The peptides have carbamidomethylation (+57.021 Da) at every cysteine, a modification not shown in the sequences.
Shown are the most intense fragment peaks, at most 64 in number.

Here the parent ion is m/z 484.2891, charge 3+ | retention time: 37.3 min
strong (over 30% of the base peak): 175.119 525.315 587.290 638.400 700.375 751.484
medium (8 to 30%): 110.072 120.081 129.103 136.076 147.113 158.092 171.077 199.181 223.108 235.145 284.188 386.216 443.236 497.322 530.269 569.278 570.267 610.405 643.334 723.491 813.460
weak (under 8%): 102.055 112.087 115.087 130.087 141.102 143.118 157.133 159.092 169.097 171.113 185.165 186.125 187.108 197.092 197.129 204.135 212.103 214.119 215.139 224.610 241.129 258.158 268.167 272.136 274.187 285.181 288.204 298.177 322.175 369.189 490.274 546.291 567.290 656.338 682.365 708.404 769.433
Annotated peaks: 175.119 -> y1 | 386.216 -> y3 | 443.236 -> y4 | 530.269 -> y5 | 587.290 -> y6 | 700.375 -> y7 | 813.460 -> y8 | 258.158 -> b2 | 525.315 -> b5 | 638.400 -> b6 | 751.484 -> b7 | 158.092 -> y1-17 | 272.136 -> y2-17 | 369.189 -> y3-17 | 569.278 -> y6-18 | 570.267 -> y6-17 | 682.365 -> y7-18 | 241.129 -> b2-17 | 497.322 -> a5 | 610.405 -> a6 | 723.491 -> a7 | 141.102 -> int(PA-28) | 143.118 -> int(AV-28) | 169.097 -> int(PA) | 171.113 -> int(AV) | 212.103 -> int(PN) | 268.167 -> int(PAV) | 112.087 -> imm. R-17
Assignment: TRPAVIILGSGPNR
P(correct): 99%
Mods: none; Theoretical neutral mass: 1449.8416 Da; Precursor mass error: +2.7 ppm; Intensity explained: 69%; Bond coverage: 9 of 13; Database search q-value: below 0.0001; Observed mass: 1449.845 Da; Residues whose order the peaks leave open: T1-R2, P3-V5, P12-N13

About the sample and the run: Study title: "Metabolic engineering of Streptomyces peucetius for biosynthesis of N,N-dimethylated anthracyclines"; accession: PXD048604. The biological material was derived from Streptomyces peucetius subsp. caesius. Digestion was done with trypsin. MS instrument: Q Exactive HF | fragmentation: HCD.